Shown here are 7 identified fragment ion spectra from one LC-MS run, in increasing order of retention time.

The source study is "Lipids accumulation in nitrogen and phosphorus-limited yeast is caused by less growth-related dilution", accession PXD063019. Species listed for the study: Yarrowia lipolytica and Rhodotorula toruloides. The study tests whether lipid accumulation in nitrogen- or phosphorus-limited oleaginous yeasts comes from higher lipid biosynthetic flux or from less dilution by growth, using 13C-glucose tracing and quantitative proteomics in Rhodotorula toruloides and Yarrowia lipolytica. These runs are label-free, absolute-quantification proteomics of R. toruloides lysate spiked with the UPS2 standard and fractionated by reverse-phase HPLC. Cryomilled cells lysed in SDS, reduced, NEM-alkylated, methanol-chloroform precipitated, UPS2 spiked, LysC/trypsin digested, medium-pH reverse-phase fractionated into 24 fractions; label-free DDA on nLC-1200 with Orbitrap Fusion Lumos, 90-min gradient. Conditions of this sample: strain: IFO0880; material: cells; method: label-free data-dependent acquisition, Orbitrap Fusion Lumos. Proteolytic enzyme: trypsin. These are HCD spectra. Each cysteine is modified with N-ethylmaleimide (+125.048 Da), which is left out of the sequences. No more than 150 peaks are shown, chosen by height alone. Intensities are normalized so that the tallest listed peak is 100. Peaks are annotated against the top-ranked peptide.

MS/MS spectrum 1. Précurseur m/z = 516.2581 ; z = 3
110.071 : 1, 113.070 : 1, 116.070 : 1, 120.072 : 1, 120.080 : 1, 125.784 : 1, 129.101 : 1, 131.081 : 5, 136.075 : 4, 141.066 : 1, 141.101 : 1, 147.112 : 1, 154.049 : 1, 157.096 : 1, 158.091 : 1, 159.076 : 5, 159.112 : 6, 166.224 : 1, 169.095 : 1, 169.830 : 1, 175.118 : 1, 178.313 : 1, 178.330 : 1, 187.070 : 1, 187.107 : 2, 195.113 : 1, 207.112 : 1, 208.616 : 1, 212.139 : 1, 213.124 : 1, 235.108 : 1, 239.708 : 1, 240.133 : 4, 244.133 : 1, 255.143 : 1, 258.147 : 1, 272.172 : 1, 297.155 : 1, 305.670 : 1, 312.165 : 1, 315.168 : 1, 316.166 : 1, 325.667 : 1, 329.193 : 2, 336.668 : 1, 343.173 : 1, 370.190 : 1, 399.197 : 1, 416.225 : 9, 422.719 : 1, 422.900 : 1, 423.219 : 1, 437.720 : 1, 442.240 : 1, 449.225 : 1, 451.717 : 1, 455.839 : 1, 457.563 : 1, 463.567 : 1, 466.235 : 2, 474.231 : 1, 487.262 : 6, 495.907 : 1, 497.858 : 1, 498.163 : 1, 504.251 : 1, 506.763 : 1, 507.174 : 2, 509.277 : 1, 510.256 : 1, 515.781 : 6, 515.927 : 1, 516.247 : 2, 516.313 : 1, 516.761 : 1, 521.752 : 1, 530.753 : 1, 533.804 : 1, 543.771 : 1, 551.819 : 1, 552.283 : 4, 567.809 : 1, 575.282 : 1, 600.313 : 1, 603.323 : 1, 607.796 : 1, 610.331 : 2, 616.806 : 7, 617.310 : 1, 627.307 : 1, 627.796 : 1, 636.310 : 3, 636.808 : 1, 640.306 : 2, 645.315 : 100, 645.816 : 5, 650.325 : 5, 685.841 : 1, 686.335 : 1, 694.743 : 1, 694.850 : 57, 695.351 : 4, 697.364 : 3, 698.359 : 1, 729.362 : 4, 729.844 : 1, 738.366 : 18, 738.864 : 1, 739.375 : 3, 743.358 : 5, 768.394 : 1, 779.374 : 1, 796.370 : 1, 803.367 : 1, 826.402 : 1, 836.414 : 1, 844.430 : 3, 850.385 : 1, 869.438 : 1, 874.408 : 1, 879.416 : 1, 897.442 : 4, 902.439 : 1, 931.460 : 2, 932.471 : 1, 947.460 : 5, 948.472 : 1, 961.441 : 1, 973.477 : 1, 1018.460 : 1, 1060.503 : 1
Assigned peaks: y12(2+) 645.315 | y13(2+) 694.850 | y14(2+) 738.366 | y4 416.225 | y11(2+) 616.806 | y5 487.262 | internal SV-CO 159.112 | b2 159.076 | a2 131.081 | y9 947.460 | y12(2+) 13C 645.816 | y6 650.325 | b9 897.442 | b3-H2O 240.133 | imm(Y) 136.075 | y10(2+) 552.283 | y13(2+) 13C 695.351 | y14-H2O(2+) 729.362 | y12-H2O(2+) 636.310 | b7 697.364 | internal SV 187.107 | y3 329.193 | b10 1060.503 | precursor-H2O(3+) 510.256 | internal GER 343.173 | y14(2+) 13C 738.864 | y1 175.118 | y13-H2O(2+) 685.841 | y2-NH3 255.143 | y13(3+) 463.567 | y9(2+) 474.231 | internal YA 235.108 | y13-NH3(2+) 686.335 | internal YA-CO 207.112 | y12-H2O(2+) 13C 636.808 | y11-H2O(2+) 607.796 | b2-H2O 141.066 | y2 272.172 | b4 315.168 | y5(2+) 244.133 | y11(2+) 13C 617.310 | b6 600.313 | y7 779.374 | y6(2+) 325.667 | b10-H2O(2+) 521.752 | y3-NH3 312.165 | y10-NH3(2+) 543.771 | internal VGER 442.240 | y4-NH3 399.197 | b10(2+) 530.753 | b9(2+) 449.225 | b8 768.394 | internal VG-CO 129.101 | internal GE 187.070 | b3 258.147 | y4(2+) 208.616 | internal PA 169.095 | y1-NH3 158.091 | b4-H2O 297.155 | internal VG 157.096 | internal PA-CO 141.101
Match: ASVGERPAEYASGPR
Confidence: confident, 99%

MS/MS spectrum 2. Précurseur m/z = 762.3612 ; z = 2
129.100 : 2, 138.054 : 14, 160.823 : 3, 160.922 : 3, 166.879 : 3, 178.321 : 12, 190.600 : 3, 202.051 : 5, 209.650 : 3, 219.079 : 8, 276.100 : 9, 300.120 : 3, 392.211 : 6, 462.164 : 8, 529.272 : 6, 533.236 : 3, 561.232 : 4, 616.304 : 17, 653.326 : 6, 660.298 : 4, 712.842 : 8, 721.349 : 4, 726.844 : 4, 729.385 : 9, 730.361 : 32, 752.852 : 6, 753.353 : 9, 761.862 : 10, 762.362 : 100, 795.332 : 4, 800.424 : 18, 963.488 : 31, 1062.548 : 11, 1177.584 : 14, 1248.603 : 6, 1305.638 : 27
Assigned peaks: precursor(2+) 762.362 | precursor-CH4SO(2+) 730.361 | y9 963.488 | y13 1305.638 | y8 800.424 | y6 616.304 | y11 1177.584 | y10 1062.548 | b3 276.100 | precursor-H2O(2+) 753.353 | y7 729.385 | b2 219.079 | b5 462.164 | y5 529.272 | y4 392.211 | y13(2+) 653.326 | y12 1248.603 | b7-CH4SO 660.298 | b6 561.232 | y14(2+) 726.844 | b8 795.332 | a6 533.236 | y1-H2O 129.100
Match: AM[Oxidation]GADVYALSHSASK
Confidence: confident, 99%

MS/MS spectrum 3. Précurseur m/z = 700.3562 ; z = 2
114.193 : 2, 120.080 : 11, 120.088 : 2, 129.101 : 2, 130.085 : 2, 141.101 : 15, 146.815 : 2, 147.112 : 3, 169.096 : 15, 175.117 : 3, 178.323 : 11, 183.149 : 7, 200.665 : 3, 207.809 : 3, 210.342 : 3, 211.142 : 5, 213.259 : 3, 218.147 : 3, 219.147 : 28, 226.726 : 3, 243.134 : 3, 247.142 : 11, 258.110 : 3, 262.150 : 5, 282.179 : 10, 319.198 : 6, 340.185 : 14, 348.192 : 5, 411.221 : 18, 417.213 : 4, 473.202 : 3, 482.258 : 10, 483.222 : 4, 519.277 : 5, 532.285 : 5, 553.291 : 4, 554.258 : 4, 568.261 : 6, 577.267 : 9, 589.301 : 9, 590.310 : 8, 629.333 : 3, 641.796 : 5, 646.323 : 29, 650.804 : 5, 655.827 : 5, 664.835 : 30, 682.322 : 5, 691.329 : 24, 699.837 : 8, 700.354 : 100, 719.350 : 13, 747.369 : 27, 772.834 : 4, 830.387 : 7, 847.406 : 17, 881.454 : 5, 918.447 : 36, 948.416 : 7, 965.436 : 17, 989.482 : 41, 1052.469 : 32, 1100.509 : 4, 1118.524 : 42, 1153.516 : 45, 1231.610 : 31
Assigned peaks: precursor(2+) 700.354 | y11 1118.524 | y10 989.482 | y9 918.447 | y12 1231.610 | y13(2+) 664.835 | b4 411.221 | y8 847.406 | b2 169.096 | a2 141.101 | internal PLE 340.185 | y7 719.350 | b5 482.258 | b3 282.179 | internal PL-CO 183.149 | y8-NH3 830.387 | y3 319.198 | y5 519.277 | internal PL 211.142 | y13-H2O(2+) 655.827 | y11-H2O 1100.509 | b6 553.291 | y2 218.147 | y1 147.112 | internal LE 243.134 | y1-H2O 129.101 | y1-NH3 130.085
Match: APLEAAQEAAETAK
Confidence: confident, 99%

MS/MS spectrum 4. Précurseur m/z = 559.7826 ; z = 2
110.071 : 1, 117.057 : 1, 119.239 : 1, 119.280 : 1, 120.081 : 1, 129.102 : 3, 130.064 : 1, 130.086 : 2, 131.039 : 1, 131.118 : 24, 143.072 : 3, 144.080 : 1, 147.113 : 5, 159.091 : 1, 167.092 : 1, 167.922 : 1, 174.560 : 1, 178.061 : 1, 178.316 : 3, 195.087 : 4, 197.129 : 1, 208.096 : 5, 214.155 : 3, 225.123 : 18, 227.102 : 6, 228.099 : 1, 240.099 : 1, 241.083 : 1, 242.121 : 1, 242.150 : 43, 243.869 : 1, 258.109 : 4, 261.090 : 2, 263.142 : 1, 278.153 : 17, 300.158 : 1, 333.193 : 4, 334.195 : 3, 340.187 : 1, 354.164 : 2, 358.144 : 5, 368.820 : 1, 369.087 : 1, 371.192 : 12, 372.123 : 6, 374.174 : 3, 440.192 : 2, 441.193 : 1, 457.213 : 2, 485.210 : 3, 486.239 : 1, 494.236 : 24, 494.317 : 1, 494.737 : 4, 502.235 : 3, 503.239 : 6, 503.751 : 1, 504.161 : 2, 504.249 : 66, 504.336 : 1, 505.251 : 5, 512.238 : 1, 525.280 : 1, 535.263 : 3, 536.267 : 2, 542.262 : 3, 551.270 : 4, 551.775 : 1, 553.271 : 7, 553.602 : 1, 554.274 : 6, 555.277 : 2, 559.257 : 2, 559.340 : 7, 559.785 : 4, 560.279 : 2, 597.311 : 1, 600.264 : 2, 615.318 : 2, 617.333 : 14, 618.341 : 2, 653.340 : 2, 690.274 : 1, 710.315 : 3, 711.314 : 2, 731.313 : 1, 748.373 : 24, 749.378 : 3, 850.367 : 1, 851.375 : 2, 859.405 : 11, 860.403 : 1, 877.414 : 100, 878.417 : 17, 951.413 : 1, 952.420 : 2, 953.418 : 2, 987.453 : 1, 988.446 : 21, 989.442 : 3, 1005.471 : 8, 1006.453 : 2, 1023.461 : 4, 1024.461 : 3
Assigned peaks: y7 877.414 | y4 504.249 | b2 242.150 | y6 748.373 | y8-H2O(2+) 494.236 | y8-NH3 988.446 | b2-NH3 225.123 | y2 278.153 | y7 13C 878.417 | y5 617.333 | b3 371.192 | y7-H2O 859.405 | y8 1005.471 | y8(2+) 503.239 | internal PE 227.102 | y1 147.113 | y4 13C 505.251 | internal PEM 358.144 | precursor-NH3(2+) 551.270 | internal QE 258.109 | y8-H2O(2+) 13C 494.737 | precursor(2+) 559.785 | b4 502.235 | a2 214.155 | b4-NH3 485.210 | y1-H2O 129.102 | y6 13C 749.378 | y8-NH3 13C 989.442 | internal EML 374.174 | internal EM 261.090 | y1-NH3 130.086 | b5 615.318 | b3-NH3 354.164 | y5 13C 618.341 | y4-H2O 486.239 | y7-H2O 13C 860.403 | internal LPE 340.187 | b5-H2O 597.311 | precursor-NH3(2+) 13C 551.775 | internal QE-H2O 240.099
Match: LQEMLPEMK
Confidence: confident, 99%

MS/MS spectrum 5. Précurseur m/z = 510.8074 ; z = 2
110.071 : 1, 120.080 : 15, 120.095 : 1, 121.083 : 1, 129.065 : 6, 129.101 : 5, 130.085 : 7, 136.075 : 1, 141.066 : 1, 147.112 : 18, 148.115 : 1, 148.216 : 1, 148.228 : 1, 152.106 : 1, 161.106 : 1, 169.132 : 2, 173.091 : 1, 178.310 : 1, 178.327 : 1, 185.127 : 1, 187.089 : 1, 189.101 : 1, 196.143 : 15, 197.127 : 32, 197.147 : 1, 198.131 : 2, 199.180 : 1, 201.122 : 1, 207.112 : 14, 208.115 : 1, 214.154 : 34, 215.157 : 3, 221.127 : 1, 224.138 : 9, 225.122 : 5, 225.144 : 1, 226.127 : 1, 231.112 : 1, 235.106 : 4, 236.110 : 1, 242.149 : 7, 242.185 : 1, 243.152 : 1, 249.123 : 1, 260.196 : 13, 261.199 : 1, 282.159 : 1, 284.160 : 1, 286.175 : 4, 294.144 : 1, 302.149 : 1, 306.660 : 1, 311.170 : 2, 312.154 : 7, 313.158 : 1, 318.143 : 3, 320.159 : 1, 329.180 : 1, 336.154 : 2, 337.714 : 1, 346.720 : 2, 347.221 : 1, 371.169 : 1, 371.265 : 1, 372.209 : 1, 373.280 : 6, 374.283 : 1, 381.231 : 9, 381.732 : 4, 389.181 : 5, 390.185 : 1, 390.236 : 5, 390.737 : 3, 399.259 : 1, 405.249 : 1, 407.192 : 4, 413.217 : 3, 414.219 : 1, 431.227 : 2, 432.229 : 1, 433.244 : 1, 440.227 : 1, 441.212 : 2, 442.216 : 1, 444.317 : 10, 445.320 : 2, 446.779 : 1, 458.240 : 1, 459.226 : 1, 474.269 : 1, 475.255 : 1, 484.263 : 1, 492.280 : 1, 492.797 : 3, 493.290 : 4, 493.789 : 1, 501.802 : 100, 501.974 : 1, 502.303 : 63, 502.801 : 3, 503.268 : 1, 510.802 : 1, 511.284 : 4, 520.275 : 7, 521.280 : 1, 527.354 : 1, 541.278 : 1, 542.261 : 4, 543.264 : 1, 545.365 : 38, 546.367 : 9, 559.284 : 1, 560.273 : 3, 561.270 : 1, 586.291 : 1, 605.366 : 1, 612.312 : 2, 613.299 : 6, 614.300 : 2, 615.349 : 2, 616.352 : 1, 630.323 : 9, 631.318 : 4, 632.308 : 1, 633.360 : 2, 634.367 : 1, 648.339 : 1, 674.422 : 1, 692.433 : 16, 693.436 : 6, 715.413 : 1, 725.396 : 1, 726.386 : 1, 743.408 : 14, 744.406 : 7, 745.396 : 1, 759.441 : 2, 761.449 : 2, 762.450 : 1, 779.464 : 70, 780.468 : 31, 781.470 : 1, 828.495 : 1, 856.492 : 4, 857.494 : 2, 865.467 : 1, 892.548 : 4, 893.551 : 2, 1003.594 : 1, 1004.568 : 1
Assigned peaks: precursor-H2O(2+) 501.802 | y7 779.464 | precursor-H2O(2+) 13C 502.303 | y5 545.365 | a2 214.154 | y7 13C 780.468 | y1 147.112 | y6 692.433 | imm(F) 120.080 | internal SF-CO 207.112 | b7-H2O 743.408 | y2 260.196 | y4 444.317 | b2-H2O 224.138 | y5 13C 546.367 | b6-H2O 630.323 | y7-H2O(2+) 381.231 | b3-NH3 312.154 | b2 242.149 | y1-NH3 130.085 | b7-H2O 13C 744.406 | y3 373.280 | y6 13C 693.436 | y1-H2O 129.101 | b2-NH3 225.122 | y7(2+) 390.236 | internal SF 235.106 | y7-H2O(2+) 13C 381.732 | b8-H2O 856.492 | y8 892.548 | internal TAL 286.175 | internal SFTA 407.192 | y7(2+) 13C 390.737 | a2 13C 215.157 | precursor-H2O(2+) 13C2 502.801 | internal SFT-H2O 318.143 | b5-NH3 560.273 | y4 13C 445.320 | internal SFT 336.154 | b8-H2O 13C 857.494 | b3-H2O 311.170 | y7-H2O 761.449 | y6(2+) 346.720 | y8 13C 893.551 | internal SF-CO 13C 208.115 | internal TALI 399.259 | internal FTAL 433.244 | y2 13C 261.199 | y6(2+) 13C 347.221 | y2-H2O 242.185 | b4-H2O 458.240 | y6-H2O 674.422 | b3-NH3 13C 313.158 | y3 13C 374.283 | internal TA 173.091 | b5-H2O 559.284 | b3 329.180 | internal FTA-H2O 302.149 | b4-NH3 459.226 | internal FT 249.123 | internal FT-CO 221.127 | internal FT-H2O 231.112 | imm(F) 13C 121.083 | y6-H2O(2+) 337.714 | y7-H2O 13C 762.450 | b2 13C 243.152 | y1 13C 148.115 | internal IS 201.122 | y5-H2O 527.354 | b6 648.339 | y7 13C2 781.470 | internal SF 13C 236.110 | internal FTA 320.159 | b2-H2O 13C 225.144 | y8(2+) 446.779 | internal AL 185.127 | b2-NH3 13C 226.127
Match: QISFTALIK
Confidence: confident, 99%

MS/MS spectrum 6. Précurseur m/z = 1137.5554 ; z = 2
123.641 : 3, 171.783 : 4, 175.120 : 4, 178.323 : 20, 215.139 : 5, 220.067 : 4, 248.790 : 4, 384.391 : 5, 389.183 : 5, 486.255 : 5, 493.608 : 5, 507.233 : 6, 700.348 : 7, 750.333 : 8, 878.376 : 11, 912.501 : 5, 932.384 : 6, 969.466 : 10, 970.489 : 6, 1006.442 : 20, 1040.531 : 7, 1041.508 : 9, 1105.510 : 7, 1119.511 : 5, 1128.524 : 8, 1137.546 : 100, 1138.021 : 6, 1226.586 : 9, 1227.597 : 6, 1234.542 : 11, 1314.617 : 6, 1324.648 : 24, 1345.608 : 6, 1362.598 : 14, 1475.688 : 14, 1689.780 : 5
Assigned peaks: precursor(2+) 1137.546 | y8 1006.442 | y12 1475.688 | y11 1362.598 | y10 1234.542 | y7 878.376 | y9-CH4SO 1041.508 | y9 1105.510 | b7 700.348 | y4 507.233 | b5 486.255 | y14 1689.780 | b9 912.501 | b2 215.139 | y1 175.120
Match: TLEAAVDVLQEVQQNEGM[Oxidation]QR
Confidence: confident, 99%

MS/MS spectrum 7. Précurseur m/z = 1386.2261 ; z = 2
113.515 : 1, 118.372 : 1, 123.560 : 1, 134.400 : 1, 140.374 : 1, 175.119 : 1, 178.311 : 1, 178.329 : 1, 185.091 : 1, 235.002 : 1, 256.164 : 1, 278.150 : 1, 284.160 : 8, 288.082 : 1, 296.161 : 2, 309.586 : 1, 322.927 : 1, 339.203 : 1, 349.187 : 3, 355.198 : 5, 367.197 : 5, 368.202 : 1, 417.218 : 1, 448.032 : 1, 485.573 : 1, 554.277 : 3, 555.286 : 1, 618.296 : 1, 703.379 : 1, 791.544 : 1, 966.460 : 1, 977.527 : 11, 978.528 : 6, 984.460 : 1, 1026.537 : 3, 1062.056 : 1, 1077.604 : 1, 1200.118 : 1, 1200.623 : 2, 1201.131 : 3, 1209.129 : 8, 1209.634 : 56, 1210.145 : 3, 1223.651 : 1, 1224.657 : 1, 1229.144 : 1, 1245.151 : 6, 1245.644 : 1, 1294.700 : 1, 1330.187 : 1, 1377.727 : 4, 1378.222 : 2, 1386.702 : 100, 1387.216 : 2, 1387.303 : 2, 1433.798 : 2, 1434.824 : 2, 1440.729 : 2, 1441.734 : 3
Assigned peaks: y8 977.527 | y23(2+) 1209.129 | b3 284.160 | y8 13C 978.528 | internal APPT 367.197 | b4 355.198 | precursor-NH3(2+) 1377.727 | y4 554.277 | y23-NH3(2+) 13C 1201.131 | y23-NH3(2+) 1200.623 | y12 1433.798 | internal PPT 296.161 | precursor-NH3(2+) 13C 1378.222 | y10 13C 1224.657 | y3 417.218 | a3 256.164 | b2 185.091 | internal PPT-H2O 278.150 | y10 1223.651 | y23-H2O(2+) 1200.118 | internal APPT 13C 368.202 | b8-H2O 703.379 | y4 13C 555.286 | y1 175.119 | internal AVAP 339.203
Match: [Acetyl]-AAVAPPTAPTTSSGSPIFVPNLVHNQR
Confidence: fairly confident, 90%